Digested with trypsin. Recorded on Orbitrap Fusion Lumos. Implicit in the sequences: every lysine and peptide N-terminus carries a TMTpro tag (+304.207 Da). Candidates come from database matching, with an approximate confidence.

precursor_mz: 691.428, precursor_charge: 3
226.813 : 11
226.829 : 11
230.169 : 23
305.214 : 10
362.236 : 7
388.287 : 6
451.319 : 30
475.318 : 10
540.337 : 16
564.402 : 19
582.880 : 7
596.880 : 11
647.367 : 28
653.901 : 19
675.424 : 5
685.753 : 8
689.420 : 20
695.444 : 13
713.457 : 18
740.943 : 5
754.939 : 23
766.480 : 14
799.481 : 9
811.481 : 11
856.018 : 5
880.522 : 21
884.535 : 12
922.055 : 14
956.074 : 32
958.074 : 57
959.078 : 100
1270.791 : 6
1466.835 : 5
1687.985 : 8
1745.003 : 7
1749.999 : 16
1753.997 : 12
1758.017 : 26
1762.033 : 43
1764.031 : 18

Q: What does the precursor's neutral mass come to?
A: Applying (m/z − 1.00728) × 3 yields 2071.262 Da.

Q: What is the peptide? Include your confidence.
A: GIGDKINAMLK, 0.99

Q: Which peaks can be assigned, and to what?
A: y(1) (451.319), b(4) (647.367), b(9)++ (754.939), y(5) (880.522), b(8)++ (689.420), y(2) (564.402), b(7)++ (653.901), y(7)++ (713.457), b(5)++ (540.337), y(4) (766.480), y(3) (695.444), b(10)++ (811.481), b(6)++ (596.880), b(2) (475.318), cleaved tag (305.214), y(9)++ (799.481), prec-NH3+++ (685.753), b(1) (362.236), y(10)++ (856.018)

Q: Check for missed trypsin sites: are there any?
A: Missed cleavages: 1; C-terminal to K5.

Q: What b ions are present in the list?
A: b1, b2, b4, b5, b6, b7, b8, b9 and b10.

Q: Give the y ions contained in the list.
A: y1, y2, y3, y4, y5, y7, y9 and y10.